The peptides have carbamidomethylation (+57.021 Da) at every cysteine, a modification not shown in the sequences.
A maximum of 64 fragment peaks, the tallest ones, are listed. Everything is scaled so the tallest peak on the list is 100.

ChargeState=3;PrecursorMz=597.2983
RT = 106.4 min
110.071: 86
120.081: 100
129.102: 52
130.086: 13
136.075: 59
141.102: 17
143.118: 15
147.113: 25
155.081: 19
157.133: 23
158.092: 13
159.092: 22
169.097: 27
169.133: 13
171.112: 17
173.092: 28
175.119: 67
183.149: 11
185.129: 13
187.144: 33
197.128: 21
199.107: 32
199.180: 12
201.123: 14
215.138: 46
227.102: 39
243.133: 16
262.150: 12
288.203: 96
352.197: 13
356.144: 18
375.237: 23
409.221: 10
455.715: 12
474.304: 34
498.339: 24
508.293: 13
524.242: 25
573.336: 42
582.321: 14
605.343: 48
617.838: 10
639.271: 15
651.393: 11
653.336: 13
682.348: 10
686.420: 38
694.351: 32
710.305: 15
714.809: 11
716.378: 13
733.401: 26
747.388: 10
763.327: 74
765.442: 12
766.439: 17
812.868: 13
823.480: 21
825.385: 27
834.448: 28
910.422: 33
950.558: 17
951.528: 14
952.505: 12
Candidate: EAPEEAGPWHLGIDLR 99%
Modifications: none
Elemental formula: C80H120N22O25
Calculated monoisotopic mass: 1788.8795 Da
Precursor error: -3.6 ppm
Intensity explained: 31%
Bonds covered: 7 of 15
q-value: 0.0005
Organism: Mus musculus
Neutral mass: 1788.873 Da
Fragment ions:
288.203 y2
110.071 imm. H
763.327 b8-H2O
175.119 y1
573.336 y5
686.420 y6
173.092 a2
159.092 imm. W
823.480 y7
356.144 internal PEE
582.321 y10^2+
158.092 y1-NH3
617.838 y11^2+
Likely also present: TIHGVGEMMTQMVLSR [z=3] - b2 215.138, y2 262.150, b3 352.197, y3 375.237, b4 409.221, y4 474.304, y5 605.343, b7 694.351, y6 733.401, y7 834.448

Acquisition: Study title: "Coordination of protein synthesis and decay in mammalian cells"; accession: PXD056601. Sample from Mus musculus. Protein cleavage by trypsin. Acquired on Orbitrap Exploris 480 with HCD.